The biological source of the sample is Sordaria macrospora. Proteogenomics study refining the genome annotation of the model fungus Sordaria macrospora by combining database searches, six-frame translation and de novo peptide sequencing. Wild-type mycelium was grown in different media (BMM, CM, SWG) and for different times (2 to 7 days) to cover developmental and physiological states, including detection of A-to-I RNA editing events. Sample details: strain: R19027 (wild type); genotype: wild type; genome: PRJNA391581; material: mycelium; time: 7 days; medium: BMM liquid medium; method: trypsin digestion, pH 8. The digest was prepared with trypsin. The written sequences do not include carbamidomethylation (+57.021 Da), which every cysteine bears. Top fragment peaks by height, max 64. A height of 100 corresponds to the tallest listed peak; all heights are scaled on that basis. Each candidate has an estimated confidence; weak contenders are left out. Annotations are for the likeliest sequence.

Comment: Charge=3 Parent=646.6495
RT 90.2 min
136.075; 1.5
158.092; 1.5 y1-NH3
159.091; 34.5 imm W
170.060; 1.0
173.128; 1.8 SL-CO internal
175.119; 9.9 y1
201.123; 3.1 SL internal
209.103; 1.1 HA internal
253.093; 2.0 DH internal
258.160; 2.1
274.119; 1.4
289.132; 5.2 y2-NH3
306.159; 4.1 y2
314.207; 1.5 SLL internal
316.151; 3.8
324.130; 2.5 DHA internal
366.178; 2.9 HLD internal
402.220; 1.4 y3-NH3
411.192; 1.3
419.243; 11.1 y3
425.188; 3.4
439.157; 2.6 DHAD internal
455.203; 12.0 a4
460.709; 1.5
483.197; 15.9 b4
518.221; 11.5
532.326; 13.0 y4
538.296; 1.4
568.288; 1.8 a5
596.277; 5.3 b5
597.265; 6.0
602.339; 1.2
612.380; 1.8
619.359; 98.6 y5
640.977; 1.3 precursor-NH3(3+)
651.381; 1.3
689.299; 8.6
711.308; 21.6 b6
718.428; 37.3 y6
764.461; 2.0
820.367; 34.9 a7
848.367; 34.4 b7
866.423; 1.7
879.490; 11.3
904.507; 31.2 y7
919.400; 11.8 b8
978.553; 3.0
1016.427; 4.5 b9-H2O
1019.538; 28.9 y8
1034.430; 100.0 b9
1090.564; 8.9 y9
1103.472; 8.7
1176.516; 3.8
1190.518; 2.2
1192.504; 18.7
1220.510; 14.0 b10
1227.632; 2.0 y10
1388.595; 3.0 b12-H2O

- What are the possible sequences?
  [-17.0265]-QSFHLDHADWVSLLMR
Assignment confidence: 0.99
Likely co-fragmented peptide: SDLVDLLSLYR, 2+, precursor 647.36. Ions: 316.151 is b3; 538.296 is y4; 651.381 is y5; 764.461 is y6; 879.490 is y7